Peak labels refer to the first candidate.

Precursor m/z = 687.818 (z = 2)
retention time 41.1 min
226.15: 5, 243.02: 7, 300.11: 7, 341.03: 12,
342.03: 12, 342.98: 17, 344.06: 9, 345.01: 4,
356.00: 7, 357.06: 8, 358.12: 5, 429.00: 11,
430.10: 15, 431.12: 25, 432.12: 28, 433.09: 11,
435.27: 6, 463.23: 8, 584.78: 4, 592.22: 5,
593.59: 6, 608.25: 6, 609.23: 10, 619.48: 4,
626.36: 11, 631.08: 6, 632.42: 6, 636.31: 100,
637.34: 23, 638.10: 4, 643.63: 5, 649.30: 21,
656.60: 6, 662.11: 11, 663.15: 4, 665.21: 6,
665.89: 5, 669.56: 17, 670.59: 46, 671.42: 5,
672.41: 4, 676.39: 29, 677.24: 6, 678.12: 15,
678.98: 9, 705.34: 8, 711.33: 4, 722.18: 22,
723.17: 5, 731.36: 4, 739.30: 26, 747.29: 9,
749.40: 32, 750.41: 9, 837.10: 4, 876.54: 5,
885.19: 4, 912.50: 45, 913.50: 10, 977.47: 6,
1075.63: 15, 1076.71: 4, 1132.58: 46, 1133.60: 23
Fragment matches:
- y_5, 636.31
- y_6, 749.40
- y_7, 912.50
- y_8, 1075.63
- y_9, 1132.58
- y_10^2, 631.08
- b_2, 243.02
- b_3, 300.11
- b_4, 463.23
- b_5, 626.36
- b_6, 739.30
- y_6-H2O, 731.36
- b_2-NH3, 226.15
- b_5-H2O, 608.25
- b_5-NH3, 609.23
- a_4, 435.27
- y_5 13C, 637.34
- y_6 13C, 750.41
- y_7 13C, 913.50
- y_8 13C, 1076.71
- y_9 13C, 1133.60
Proposed peptide: NQGYYIPDNYK (99%)
PTMs: none; Intensity explained: 47%; Backbone bonds with an ion: 6 of 10; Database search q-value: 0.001; Protein: Beta-xylanase (SAMN02745229_03062, A0A1M6B0Z7); Residues: 102-112

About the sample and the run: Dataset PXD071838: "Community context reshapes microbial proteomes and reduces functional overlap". Cleaved with trypsin. Fragmentation type: CID. The fragment scans are low resolution (about ±0.5 m/z).